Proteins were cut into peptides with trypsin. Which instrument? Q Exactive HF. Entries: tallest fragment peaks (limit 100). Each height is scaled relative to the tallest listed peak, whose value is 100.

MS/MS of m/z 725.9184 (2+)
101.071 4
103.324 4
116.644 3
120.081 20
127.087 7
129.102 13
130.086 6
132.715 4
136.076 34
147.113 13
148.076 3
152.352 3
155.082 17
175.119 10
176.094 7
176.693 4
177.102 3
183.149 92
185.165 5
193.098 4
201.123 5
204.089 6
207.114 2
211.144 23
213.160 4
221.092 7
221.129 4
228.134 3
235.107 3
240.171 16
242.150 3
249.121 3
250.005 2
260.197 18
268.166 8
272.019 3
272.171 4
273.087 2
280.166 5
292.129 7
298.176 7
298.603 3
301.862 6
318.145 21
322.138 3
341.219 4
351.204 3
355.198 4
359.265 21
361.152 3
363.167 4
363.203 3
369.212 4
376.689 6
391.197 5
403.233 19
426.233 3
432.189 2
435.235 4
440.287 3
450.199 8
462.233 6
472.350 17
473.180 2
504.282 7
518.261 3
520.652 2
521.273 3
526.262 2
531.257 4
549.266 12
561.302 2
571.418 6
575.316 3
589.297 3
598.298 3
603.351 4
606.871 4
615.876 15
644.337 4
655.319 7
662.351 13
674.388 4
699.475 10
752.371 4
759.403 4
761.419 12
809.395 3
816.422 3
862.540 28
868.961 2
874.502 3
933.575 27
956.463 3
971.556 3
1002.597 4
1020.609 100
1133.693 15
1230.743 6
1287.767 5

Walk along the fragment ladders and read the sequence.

The precursor has m/z 725.9184 and charge 2+, which gives a neutral mass of 1449.822 Da.

y ladder from the C-terminus, baseline water + proton = 19.018:
y1 147.113: +128.095 = K
y2 260.197: +113.084 = L/I
y3 359.265: +99.068 = V
y4 472.350: +113.085 = L/I
y5 571.418: +99.068 = V
y6 699.475: +128.057 = Q
y7 862.540: +163.065 = Y
y8 933.575: +71.035 = A
y9 1020.609: +87.034 = S
y10 1133.693: +113.084 = L/I
y11 1230.743: +97.050 = P
y12 1287.767: +57.024 = G
The whole peptide (MH+) lies 163.06 above the last y ion, matching Y

b ions read from the N-terminal end; the starting point is a proton (1.007):
b2 221.092: +220.085 = a gap that may be G + Y (this step gives no order)
b3 318.145: +97.053 = P
b5 518.261: +200.116 = a gap that may be L/I + S, or T + V (this step gives no order)
b6 589.297: +71.036 = A

This spectrum was matched to YGPISAYQVIVLK, which has a computed mass of 1449.823 Da. The masses do not tell L from I, so that choice is not read from the ladders.

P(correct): 0.99
Annotation: 101.071 -> imm. Q | 127.087 -> int(GP-28) | 129.102 -> y1-18 | 130.086 -> y1-17 | 136.076 -> imm. Y | 147.113 -> y1 | 155.082 -> int(GP) | 183.149 -> int(PI-28) | 185.165 -> int(VI-28) | 193.098 -> a2 | 201.123 -> int(IS) | 207.114 -> int(AY-28) | 211.144 -> int(PI) | 213.160 -> int(VI) | 221.092 -> b2 | 228.134 -> int(QV) | 235.107 -> int(AY) | 260.197 -> y2 | 268.166 -> int(GPI) | 280.166 -> int(PIS-18) | 292.129 -> int(YQ) | 298.176 -> int(PIS) | 318.145 -> b3 | 322.138 -> int(SAY) | 341.219 -> int(QVI) | 355.198 -> int(GPIS) | 359.265 -> y3 | 363.167 -> int(AYQ) | 369.212 -> int(PISA) | 391.197 -> int(YQV) | 440.287 -> int(QVIV) | 450.199 -> int(SAYQ) | 462.233 -> int(AYQV) | 472.350 -> y4 | 504.282 -> int(YQVI) | 518.261 -> b5 | 561.302 -> a6 | 571.418 -> y5 | 589.297 -> b6 | 606.871 -> y11-18^2 | 615.876 -> y11^2 | 699.475 -> y6 | 862.540 -> y7 | 933.575 -> y8 | 1002.597 -> y9-18 | 1020.609 -> y9 | 1133.693 -> y10 | 1230.743 -> y11 | 1287.767 -> y12